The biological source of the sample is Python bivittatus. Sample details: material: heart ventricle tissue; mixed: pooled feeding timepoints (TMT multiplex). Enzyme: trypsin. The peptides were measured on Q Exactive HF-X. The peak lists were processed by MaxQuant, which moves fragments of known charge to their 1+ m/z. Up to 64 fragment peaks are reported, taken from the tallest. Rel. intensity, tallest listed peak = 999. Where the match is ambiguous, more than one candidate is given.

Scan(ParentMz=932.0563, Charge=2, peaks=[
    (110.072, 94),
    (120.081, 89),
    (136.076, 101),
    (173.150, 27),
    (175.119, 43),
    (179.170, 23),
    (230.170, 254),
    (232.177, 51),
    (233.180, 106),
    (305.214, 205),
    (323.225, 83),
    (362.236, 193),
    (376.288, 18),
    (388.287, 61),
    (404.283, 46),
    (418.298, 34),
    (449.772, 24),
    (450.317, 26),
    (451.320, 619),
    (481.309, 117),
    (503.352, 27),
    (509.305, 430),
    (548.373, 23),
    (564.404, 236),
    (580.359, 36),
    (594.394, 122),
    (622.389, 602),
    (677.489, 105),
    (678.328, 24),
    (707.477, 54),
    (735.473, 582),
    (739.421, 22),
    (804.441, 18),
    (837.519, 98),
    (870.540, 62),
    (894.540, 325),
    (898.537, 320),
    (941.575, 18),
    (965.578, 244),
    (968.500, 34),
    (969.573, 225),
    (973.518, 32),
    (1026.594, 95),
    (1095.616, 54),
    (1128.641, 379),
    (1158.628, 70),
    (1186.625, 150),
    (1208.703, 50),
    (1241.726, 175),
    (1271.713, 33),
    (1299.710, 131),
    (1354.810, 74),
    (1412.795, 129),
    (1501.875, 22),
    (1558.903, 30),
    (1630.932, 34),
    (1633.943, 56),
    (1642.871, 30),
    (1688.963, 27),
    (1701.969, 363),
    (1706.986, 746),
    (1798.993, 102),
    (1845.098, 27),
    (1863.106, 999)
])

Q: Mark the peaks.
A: imm(F) (120.081), imm(Y) (136.076), whole tag (305.214), b1 (362.236), y1 (451.320), a2 (481.309), b2 (509.305), y2 (564.404), a3 (594.394), b3 (622.389), y3 (677.489), a4 (707.477), b4 (735.473), y4 (837.519), a5 (870.540), y5 (894.540), b5 (898.537), a6 (941.575), y6 (965.578), b6 (969.573), b7 (1026.594), y7 (1128.641), a8 (1158.628), b8 (1186.625), y8 (1241.726), a9 (1271.713), b9 (1299.710), y9 (1354.810), b10 (1412.795), y10 (1501.875), precursor (1863.106)

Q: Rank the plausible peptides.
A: [TMTpro]-GFIIYAGC[Carbamidomethyl]LLK[TMTpro]
Assignment confidence: 0.99
Competing matches: none close

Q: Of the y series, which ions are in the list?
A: y1, y2, y3, y4, y5, y6, y7, y8, y9 and y10.

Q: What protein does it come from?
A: D-beta-hydroxybutyrate dehydrogenase, mitochondrial (BDH1, A0A9F5JFF0), residues 84 to 94.

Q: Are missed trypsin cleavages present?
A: No site was missed.

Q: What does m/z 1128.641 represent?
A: Peak m/z 1128.641 -> y7: the last 7 residues (YAGCLLK), charge 1+.